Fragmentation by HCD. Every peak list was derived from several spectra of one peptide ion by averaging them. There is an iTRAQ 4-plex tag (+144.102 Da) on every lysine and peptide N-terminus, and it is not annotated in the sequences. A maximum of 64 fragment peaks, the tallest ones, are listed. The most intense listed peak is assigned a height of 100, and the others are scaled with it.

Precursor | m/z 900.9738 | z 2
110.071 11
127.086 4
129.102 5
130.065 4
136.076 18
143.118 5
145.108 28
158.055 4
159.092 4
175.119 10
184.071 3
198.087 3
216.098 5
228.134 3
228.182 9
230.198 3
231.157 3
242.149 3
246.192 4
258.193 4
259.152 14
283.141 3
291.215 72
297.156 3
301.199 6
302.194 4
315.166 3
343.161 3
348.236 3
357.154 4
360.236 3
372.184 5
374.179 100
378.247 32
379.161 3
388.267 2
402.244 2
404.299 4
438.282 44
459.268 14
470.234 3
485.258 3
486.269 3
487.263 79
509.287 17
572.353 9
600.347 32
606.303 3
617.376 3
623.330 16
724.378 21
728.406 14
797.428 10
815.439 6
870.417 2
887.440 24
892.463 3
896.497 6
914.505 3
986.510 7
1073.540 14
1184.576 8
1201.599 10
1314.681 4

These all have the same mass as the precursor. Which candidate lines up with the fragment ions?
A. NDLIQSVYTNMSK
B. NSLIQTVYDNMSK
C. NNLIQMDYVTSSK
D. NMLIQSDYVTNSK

A: NDLIQSVYTNMSK. Matched ions (b and y): 17 for A, 8 for B, 4 for C and 3 for D.

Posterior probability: 99%
Ions assigned:
- immonium Y, 136.076
- cleaved tag, 145.108
- QS-18 internal, 198.087
- QS internal, 216.098
- a1, 231.157
- IQ internal, 242.149
- b1, 259.152
- y1, 291.215
- QSV-18 internal, 297.156
- QSV internal, 315.166
- b2-17, 357.154
- y2-18, 360.236
- b2, 374.179
- y2, 378.247
- YTN internal, 379.161
- a3, 459.268
- b3-17, 470.234
- b3, 487.263
- y3, 509.287
- a4, 572.353
- b4, 600.347
- y4-17, 606.303
- y4, 623.330
- y5, 724.378
- b5, 728.406
- b6-18, 797.428
- b6, 815.439
- y6-17, 870.417
- y6, 887.440
- prec-17^2, 892.463
- b7-18, 896.497
- b7, 914.505
- y7, 986.510
- y8, 1073.540
- y9-17, 1184.576
- y9, 1201.599
- y10, 1314.681